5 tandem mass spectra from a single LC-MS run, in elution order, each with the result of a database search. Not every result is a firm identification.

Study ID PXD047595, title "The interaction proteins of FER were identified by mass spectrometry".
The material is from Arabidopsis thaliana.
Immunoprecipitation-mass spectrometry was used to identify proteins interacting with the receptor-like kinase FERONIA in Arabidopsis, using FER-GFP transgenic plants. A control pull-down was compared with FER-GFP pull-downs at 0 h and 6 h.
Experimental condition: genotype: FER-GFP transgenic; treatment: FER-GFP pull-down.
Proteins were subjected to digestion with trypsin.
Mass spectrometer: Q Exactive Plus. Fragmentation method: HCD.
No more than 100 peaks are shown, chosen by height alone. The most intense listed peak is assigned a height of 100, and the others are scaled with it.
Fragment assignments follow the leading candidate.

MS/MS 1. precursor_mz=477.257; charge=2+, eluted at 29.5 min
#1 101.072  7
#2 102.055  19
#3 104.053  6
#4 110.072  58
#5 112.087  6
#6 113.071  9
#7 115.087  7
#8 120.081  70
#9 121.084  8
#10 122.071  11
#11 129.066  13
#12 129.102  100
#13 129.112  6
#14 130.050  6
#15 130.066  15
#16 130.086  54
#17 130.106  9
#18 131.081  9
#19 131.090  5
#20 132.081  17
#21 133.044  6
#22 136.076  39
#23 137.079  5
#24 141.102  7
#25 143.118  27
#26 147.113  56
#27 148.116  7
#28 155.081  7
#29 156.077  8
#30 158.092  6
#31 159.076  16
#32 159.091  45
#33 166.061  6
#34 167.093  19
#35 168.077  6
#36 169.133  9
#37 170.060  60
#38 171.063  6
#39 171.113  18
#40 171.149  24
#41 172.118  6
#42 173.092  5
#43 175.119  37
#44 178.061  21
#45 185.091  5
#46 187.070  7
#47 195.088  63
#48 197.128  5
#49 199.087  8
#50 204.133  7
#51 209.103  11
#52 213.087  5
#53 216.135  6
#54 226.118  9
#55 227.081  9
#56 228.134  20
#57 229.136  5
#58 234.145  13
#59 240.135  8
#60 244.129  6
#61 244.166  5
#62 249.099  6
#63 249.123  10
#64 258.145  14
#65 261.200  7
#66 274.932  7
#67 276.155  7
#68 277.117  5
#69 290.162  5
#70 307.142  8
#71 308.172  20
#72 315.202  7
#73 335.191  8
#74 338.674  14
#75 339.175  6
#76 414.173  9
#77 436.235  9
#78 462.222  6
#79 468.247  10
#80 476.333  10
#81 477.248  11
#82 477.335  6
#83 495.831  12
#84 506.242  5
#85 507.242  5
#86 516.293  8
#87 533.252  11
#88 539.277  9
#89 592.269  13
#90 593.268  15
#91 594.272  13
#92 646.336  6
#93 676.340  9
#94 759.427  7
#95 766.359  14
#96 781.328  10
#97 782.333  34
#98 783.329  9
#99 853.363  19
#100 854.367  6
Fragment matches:
129.102: y_1-H2O
195.088: b_2
110.072: imm. H
147.113: y_1
130.086: y_1-NH3
308.172: b_3
167.093: a_2
102.055: imm. E
258.145: y_2-H2O
533.252: y_5
468.247: p-H2O++
148.116: y_1 13C
759.427: y_7
276.155: y_2
646.336: y_6
462.222: y_4
131.090: y_1-NH3 13C
290.162: b_3-H2O
Proposed sequence: GHLLAGEEK - high
PTMs: none
Bonds covered: 6 of 8
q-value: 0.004

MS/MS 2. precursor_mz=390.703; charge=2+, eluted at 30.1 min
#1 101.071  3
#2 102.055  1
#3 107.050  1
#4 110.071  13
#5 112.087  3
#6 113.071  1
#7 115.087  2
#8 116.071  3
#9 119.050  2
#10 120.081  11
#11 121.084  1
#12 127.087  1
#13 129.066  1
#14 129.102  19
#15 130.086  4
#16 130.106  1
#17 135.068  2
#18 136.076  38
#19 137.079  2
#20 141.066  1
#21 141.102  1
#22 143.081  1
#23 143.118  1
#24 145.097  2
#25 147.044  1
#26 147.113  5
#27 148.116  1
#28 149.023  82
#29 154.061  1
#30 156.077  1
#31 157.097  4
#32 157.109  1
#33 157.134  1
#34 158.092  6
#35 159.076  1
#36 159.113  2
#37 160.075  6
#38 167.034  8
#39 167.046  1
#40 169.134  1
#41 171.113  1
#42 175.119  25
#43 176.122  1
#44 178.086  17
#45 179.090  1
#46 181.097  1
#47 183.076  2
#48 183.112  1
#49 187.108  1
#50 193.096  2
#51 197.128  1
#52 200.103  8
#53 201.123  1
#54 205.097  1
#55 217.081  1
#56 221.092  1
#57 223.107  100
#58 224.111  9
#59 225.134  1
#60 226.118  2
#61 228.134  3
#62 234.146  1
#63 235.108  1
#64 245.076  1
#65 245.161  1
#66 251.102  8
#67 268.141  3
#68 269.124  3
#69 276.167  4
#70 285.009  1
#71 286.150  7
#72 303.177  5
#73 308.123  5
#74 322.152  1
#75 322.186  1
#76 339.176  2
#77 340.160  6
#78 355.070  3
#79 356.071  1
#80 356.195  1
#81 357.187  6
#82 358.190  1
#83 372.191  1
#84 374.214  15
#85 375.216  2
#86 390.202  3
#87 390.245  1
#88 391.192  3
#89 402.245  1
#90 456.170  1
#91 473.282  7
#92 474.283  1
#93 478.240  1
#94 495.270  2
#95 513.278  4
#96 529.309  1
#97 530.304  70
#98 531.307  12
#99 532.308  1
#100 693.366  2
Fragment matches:
223.107: a_2
530.304: y_5
136.076: imm. Y
175.119: y_1
129.102: int. GV-CO
374.214: y_3
531.307: y_5 13C
224.111: a_2 13C
200.103: int. AQ
251.102: b_2
286.150: y_2-NH3
473.282: y_4
357.187: y_3-NH3
158.092: y_1-NH3
308.123: b_3
303.177: y_2
157.097: int. GV
513.278: y_5-NH3
101.071: imm. Q
228.134: int. GVA
112.087: imm. R-NH3
137.079: imm. Y 13C
693.366: y_6
375.216: y_3 13C
193.096: int. YG-CO
532.308: y_5 13C2
221.092: int. YG
474.283: y_4 13C
157.109: y_1-H2O
143.118: int. VA-CO
176.122: y_1 13C
356.195: int. GVAQ
130.106: int. GV-CO 13C
358.190: y_3-NH3 13C
171.113: int. VA
Proposed sequence: SYGVAQR - high
PTMs: none
Bonds covered: 6 of 6
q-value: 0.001

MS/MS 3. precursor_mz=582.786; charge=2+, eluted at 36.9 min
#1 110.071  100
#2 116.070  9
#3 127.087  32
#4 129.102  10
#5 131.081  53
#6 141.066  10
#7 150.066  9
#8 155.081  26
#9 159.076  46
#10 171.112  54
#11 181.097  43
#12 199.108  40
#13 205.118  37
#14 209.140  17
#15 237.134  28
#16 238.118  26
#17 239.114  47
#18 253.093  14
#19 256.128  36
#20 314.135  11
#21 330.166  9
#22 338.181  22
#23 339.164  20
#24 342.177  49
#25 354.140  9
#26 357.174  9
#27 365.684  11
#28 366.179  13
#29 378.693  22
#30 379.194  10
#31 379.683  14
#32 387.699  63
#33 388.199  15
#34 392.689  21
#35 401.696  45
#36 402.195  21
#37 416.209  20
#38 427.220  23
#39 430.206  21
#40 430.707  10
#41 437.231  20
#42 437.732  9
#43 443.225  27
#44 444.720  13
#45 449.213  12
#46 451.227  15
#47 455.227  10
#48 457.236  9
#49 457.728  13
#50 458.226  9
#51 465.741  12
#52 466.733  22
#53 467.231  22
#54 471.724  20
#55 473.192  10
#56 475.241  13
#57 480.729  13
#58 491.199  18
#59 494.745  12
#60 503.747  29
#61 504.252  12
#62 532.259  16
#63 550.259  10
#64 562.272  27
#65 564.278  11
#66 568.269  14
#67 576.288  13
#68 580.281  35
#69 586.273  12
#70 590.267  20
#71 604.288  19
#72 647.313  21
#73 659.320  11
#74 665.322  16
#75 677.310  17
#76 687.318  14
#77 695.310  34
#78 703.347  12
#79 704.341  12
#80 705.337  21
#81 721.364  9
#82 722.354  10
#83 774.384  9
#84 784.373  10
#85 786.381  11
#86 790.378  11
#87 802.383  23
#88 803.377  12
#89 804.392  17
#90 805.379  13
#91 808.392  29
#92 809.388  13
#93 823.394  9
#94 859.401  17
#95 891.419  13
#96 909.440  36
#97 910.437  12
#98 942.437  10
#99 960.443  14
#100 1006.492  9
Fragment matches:
110.071: imm. H
171.112: int. PT-CO
131.081: a_2
342.177: y_3
239.114: int. HT
159.076: b_2
181.097: int. PT-H2O
199.108: int. PT
205.118: y_2
256.128: b_3
909.440: y_8
580.281: y_5
695.310: y_6
127.087: int. GP-CO
808.392: y_7
503.747: y_9++
237.134: int. HV
443.225: y_4
562.272: y_5-H2O
155.081: int. GP
238.118: b_3-H2O
427.220: int. PTLD
338.181: int. THV
339.164: b_4-H2O
471.724: b_9-H2O++
491.199: int. DHTH
209.140: int. HV-CO
665.322: int. PTLDHT
532.259: y_10++
960.443: b_9
253.093: int. DH
366.179: int. LDH
475.241: int. HTHV
805.379: b_8-H2O
480.729: b_9++
891.419: y_8-H2O
504.252: y_9++ 13C
704.341: b_7-H2O
494.745: y_9-H2O++
910.437: y_8 13C
564.278: int. PTLDH
790.378: y_7-H2O
455.227: y_8++
942.437: b_9-H2O
141.066: b_2-H2O
722.354: b_7
1006.492: y_9
357.174: b_4
823.394: b_8
330.166: int. TLD
354.140: int. DHT
Proposed sequence: TGPTLDHTHVS - high
PTMs: none
Bonds covered: 9 of 10
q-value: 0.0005

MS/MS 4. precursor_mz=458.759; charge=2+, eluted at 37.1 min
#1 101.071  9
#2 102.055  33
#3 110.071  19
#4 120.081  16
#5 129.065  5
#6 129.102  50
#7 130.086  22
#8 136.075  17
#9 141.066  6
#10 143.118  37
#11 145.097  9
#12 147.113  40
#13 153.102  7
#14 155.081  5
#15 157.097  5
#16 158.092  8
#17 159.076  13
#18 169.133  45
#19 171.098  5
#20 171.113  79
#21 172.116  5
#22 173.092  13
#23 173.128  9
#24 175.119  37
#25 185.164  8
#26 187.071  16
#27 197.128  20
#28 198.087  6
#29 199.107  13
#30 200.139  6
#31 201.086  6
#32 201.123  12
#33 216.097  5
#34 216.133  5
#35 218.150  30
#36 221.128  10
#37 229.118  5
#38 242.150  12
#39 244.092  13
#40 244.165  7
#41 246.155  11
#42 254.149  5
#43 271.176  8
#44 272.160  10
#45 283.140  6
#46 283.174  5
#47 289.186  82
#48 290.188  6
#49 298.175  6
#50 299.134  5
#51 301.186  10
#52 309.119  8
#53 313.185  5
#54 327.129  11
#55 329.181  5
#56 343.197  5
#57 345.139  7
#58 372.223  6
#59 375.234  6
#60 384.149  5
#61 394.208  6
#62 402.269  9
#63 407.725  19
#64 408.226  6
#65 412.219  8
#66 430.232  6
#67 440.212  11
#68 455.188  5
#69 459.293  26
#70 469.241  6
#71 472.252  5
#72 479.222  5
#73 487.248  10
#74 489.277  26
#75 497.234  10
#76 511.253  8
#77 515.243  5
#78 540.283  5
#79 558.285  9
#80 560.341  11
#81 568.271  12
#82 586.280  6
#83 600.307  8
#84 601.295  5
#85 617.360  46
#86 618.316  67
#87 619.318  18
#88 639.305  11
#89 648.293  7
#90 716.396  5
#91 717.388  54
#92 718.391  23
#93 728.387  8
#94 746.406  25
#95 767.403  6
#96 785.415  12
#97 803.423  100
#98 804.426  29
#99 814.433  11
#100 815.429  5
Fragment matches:
803.423: y_9
289.186: y_3
171.113: b_2
129.102: y_1-H2O
617.360: y_7
147.113: y_1
143.118: a_2
102.055: imm. E
218.150: y_2
804.426: y_9 13C
746.406: y_8
130.086: y_1-NH3
244.092: int. GEG
201.123: y_2-NH3
242.150: int. GIA
785.415: y_9-H2O
560.341: y_6
440.212: b_5-H2O
497.234: b_6-H2O
487.248: a_6
272.160: a_3
402.269: y_4
271.176: y_3-H2O
728.387: y_8-H2O
345.139: int. GEGT
153.102: b_2-H2O
200.139: y_2-H2O
290.188: y_3 13C
198.087: int. GTG-H2O
343.197: int. TGIA
313.185: int. GIAA
216.097: int. GTG
515.243: b_6
172.116: b_2 13C
329.181: int. GTGI
Proposed sequence: IGEGTGIAAK - high
PTMs: none
Bonds covered: 8 of 9
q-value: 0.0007

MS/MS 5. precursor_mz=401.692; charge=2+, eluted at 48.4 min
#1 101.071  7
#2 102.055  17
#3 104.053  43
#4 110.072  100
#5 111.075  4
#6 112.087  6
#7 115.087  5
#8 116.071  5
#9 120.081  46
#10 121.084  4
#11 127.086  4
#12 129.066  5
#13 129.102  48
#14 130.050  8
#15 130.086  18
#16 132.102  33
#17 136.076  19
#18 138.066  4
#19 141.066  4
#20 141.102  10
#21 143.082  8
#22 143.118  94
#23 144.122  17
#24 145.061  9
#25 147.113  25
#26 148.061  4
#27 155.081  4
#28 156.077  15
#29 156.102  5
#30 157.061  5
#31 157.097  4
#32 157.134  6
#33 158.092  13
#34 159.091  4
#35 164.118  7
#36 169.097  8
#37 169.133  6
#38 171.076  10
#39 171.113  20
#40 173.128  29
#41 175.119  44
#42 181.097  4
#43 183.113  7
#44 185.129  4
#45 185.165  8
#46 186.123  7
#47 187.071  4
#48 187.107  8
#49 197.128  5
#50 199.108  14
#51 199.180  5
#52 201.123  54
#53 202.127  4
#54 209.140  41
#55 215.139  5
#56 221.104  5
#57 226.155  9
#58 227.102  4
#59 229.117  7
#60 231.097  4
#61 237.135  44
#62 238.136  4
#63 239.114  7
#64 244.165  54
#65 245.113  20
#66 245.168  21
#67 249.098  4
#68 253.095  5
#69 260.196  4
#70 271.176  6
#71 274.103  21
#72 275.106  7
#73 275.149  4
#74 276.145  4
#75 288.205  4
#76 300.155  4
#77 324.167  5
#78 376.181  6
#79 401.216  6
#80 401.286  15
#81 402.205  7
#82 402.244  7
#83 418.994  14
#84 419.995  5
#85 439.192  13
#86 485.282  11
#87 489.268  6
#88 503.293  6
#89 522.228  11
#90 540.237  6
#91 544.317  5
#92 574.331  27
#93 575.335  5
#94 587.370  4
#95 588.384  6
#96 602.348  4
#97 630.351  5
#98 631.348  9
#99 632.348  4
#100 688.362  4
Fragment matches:
110.072: imm. H
237.135: b_2
104.053: imm. M
209.140: a_2
132.102: y_1
439.192: b_4
522.228: b_5-H2O
540.237: b_5
324.167: b_3
111.075: imm. H 13C
238.136: b_2 13C
Proposed sequence: HVSDTML - low